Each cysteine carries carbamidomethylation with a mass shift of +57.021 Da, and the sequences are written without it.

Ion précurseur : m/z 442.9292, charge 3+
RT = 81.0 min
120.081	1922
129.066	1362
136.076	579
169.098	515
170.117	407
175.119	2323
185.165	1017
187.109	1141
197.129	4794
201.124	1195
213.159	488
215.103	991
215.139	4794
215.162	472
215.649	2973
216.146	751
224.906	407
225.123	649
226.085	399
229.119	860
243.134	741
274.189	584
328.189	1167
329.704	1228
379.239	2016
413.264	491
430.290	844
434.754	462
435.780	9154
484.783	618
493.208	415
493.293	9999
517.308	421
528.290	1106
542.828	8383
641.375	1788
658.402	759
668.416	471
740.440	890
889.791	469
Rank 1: EIVDLVLDRVR (0.99)
PTMs: none
Monoisotopic mass: 1325.7667 Da
Explained intensity: 80%
Bonds covered: 8 of 10
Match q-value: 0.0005
Observed mass: 1325.766 Da
Stretches of unproven order: E1-I2, L7-D8
Annotated peaks: 175.119 [y1] | 185.165 [int. IV-CO] | 187.109 [int. VD-CO] | 201.124 [int. DL-CO] | 213.159 [int. IV] | 215.103 [int. VD] | 215.139 [a2] | 215.649 [y3 2+] | 225.123 [b2-H2O] | 229.119 [int. DL] | 243.134 [b2] | 274.189 [y2] | 328.189 [int. IVD] | 329.704 [y5 2+] | 379.239 [y6 2+] | 413.264 [y3-NH3] | 430.290 [y3] | 435.780 [y7 2+] | 484.783 [y8-NH3 2+] | 493.293 [y8 2+] | 528.290 [y4-NH3] | 542.828 [y9 2+] | 641.375 [y5-NH3] | 658.402 [y5] | 740.440 [y6-NH3]

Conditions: Protease used: trypsin. The measurements were made on Q Exactive HF.